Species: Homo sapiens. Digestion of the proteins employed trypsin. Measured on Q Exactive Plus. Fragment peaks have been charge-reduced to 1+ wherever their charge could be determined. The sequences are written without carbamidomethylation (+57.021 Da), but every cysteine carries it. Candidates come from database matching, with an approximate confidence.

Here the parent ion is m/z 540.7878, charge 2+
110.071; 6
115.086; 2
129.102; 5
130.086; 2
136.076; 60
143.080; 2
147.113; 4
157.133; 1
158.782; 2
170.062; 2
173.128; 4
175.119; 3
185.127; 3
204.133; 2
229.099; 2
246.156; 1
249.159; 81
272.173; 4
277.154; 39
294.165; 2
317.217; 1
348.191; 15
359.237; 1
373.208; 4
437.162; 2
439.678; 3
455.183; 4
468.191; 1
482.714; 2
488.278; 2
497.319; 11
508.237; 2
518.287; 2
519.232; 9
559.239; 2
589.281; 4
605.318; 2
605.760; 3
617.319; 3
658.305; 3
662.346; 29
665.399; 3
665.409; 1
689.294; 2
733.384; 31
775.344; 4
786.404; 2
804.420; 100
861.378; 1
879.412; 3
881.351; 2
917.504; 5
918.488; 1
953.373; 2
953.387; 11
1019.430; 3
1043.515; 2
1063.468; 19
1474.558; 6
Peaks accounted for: y9 = 804.420, a2 = 249.159, Y immonium = 136.076, b2 = 277.154, y8 = 733.384, y7 = 662.346, b3 = 348.191, y1-H2O = 129.102, y10 = 917.504, y1 = 147.113, internal LA = 185.127, y9-H2O = 786.404, internal AA-CO = 115.086, internal AA = 143.080, y1-NH3 = 130.086, y3 = 317.217, internal LA-CO = 157.133
Sequence: YLAAGSSNAVK (confident)
Mods: none; Formula: C47H77N13O16; Theoretical neutral mass: 1079.5611 Da; Precursor error: -0.1 ppm; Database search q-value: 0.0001; Protein match: Rab-like protein 3 (RABL3, Q5HYI8); Position in protein: 185-195; Organism: Homo sapiens; Observed mass: 1079.561 Da; Residues the ladder does not order: G5-N8, A9-V10